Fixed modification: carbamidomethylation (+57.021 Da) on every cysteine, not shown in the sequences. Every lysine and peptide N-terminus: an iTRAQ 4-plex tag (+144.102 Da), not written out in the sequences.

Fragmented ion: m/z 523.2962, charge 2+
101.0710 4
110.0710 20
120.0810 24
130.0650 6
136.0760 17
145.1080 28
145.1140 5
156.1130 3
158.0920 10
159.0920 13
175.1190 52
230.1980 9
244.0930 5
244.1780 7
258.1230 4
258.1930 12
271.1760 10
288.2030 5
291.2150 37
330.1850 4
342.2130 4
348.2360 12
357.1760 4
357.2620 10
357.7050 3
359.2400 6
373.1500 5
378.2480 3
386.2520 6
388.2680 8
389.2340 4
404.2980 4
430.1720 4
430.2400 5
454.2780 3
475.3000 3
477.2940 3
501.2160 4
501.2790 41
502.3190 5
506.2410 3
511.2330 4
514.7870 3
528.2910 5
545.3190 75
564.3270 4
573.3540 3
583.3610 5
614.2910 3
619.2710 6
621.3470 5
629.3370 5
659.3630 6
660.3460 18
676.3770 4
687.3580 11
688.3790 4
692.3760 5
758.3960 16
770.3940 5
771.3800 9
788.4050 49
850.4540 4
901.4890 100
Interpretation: LQDWALR
Chance of being right: 0.99
Modifications: only the fixed ones; Chemical formula: C45[13C]3H76N13[15N]O12; Mass error: -5.7 ppm; Cleavages seen: 6 of 6; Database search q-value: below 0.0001; Organism: Mus musculus
Peak labels:
101.0710 4 imm(Q)
110.0710 20 ?
120.0810 24 ?
130.0650 6 ?
136.0760 17 ?
145.1080 28 intact tag
145.1140 5 ?
156.1130 3 ?
158.0920 10 y1-NH3
159.0920 13 imm(W)
175.1190 52 y1
230.1980 9 a1
244.0930 5 internal-QD
244.1780 7 ?
258.1230 4 internal-WA
258.1930 12 b1
271.1760 10 y2-NH3
288.2030 5 y2
291.2150 37 ?
330.1850 4 ?
342.2130 4 y3-NH3
348.2360 12 ?
357.1760 4 ?
357.2620 10 ?
357.7050 3 ?
359.2400 6 y3
373.1500 5 internal-DWA
378.2480 3 ?
386.2520 6 b2
388.2680 8 ?
389.2340 4 ?
404.2980 4 ?
430.1720 4 internal-QDW
430.2400 5 ?
454.2780 3 ?
475.3000 3 ?
477.2940 3 ?
501.2160 4 ?
501.2790 41 b3
502.3190 5 ?
506.2410 3 ?
511.2330 4 ?
514.7870 3 parent-NH3²⁺
528.2910 5 y4-NH3
545.3190 75 y4
564.3270 4 ?
573.3540 3 ?
583.3610 5 ?
614.2910 3 ?
619.2710 6 ?
621.3470 5 ?
629.3370 5 ?
659.3630 6 a4
660.3460 18 y5
676.3770 4 ?
687.3580 11 b4
688.3790 4 ?
692.3760 5 ?
758.3960 16 b5
770.3940 5 y6-H2O
771.3800 9 y6-NH3
788.4050 49 y6
850.4540 4 ?
901.4890 100 ?

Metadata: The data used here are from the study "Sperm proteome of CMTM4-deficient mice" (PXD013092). This sample is of Mus musculus origin. The sample was digested using trypsin. Measurements were performed with Q Exactive as the instrument.